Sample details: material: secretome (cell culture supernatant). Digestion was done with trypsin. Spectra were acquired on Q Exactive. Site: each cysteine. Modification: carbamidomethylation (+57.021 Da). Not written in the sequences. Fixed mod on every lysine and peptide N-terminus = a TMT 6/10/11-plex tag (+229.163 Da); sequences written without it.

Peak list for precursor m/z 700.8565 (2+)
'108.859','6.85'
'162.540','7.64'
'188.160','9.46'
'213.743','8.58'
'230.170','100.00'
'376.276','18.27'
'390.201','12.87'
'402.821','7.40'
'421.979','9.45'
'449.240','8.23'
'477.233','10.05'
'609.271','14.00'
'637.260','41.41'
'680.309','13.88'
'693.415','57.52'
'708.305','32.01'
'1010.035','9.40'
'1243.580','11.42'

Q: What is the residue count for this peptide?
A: It contains 8 residues.

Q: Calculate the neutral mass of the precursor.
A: 1399.698 Da, found by subtracting 1.00728 from the m/z and multiplying the difference by 2.

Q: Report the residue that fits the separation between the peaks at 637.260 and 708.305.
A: The observed gap, 71.045, agrees with the residue mass of alanine (A), 71.037.

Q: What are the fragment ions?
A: 376.276: y1+ +K, 693.415: y4+ +PGY, 390.201: b1+ +C, 477.233: b2+ +S, 637.260: b3+ +C, 708.305: b4+ +A, 449.240: a2+, 609.271: a3+, 680.309: a4+, 230.170: intact tag

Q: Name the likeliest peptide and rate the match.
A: CSCAPGYK
Match probability: 0.98

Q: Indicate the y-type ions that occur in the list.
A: y1 and y4.

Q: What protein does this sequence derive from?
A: Vitamin K-dependent protein C (PROC, P04070), residues 160 to 167.